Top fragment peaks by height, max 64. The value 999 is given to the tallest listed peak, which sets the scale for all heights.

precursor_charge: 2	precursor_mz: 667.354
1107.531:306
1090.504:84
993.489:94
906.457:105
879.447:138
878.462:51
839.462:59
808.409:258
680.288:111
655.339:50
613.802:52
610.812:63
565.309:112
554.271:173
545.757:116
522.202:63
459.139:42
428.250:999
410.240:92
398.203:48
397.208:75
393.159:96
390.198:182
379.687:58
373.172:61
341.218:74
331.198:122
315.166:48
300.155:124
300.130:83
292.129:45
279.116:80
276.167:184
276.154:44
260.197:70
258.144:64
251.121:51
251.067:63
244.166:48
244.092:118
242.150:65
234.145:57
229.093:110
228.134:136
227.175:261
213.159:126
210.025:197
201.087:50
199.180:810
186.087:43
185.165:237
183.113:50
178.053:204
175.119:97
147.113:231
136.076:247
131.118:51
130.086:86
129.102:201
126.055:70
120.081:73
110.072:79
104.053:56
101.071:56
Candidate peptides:
* LINNAGWHPPSK | 99%
Molecular formula: C61H92N18O16
Theoretical neutral mass: 1332.6939 Da
Backbone bonds with an ion: 10 of 11
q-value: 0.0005
Measured neutral mass: 1332.693 Da
Peptide ends: one end was not made by the enzyme
Peak assignments: 110.072 (H immonium) | 129.102 (y1-18) | 130.086 (y1-17) | 147.113 (y1) | 186.087 (int(NA)) | 199.180 (a2) | 227.175 (b2) | 228.134 (int(IN)) | 229.093 (int(NN)) | 234.145 (y2) | 300.130 (int(NNA)) | 331.198 (y3) | 341.218 (b3) | 410.240 (y4-18) | 428.250 (y4) | 545.757 (y10-17(2+)) | 554.271 (y10(2+)) | 565.309 (y5) | 610.812 (y11(2+)) | 808.409 (y7) | 878.462 (a8) | 879.447 (y8) | 906.457 (b8) | 993.489 (y9) | 1090.504 (y10-17) | 1107.531 (y10)

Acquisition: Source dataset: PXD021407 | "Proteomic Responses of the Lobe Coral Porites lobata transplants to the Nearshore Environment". Sampled organism(s): Porites lobata. Experimental condition: material: coral fragment; extract: host S9 post-mitochondrial protein fraction, tryptic digest. Digestion: trypsin. Mass spectrometer: Q Exactive. Fragmentation method: HCD.